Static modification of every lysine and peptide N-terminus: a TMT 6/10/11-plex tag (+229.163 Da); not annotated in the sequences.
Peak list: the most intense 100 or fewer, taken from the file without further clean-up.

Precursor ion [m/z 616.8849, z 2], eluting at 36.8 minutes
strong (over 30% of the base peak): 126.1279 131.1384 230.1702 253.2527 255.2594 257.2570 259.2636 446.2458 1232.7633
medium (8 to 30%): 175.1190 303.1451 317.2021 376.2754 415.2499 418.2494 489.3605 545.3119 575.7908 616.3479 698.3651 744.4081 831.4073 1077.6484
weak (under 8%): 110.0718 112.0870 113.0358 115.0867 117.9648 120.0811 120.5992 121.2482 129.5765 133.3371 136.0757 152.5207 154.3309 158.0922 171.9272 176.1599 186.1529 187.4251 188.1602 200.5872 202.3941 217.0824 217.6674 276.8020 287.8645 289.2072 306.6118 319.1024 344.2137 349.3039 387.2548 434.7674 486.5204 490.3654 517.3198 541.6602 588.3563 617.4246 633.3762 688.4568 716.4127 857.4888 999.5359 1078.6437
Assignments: {"376.2754": "y1+ +K", "489.3605": "y2+ +I", "688.4568": "y4+ +AQ", "317.2021": "b1+ +S", "446.2458": "b2+ +E", "545.3119": "b3+ +V", "744.4081": "b5+ +AQ", "857.4888": "b6+ +I", "289.2072": "a1+", "418.2494": "a2+", "517.3198": "a3+", "716.4127": "a5+", "1232.7633": "precursor+", "230.1702": "tag ion", "126.1279": "reporter", "131.1384": "reporter", "490.3654": "y2+ isotope"}
ID: SEVAQIK (confidence 90%)
Modifications: only the fixed ones | Chemical formula: C49[13C]8H99N11[15N]2O16 | Matched intensity: 37% | Cleavages seen: 5 of 6 | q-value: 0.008 | Taxon: Pisum sativum | Neutral mass: 1231.755 Da

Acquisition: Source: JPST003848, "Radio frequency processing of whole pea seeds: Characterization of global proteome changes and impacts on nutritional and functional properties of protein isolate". Sample species: Lathyrus oleraceus subsp. oleraceus. Conditions of this sample: material: seed protein isolate. Digestion enzyme: trypsin. The measurements were made on Q Exactive.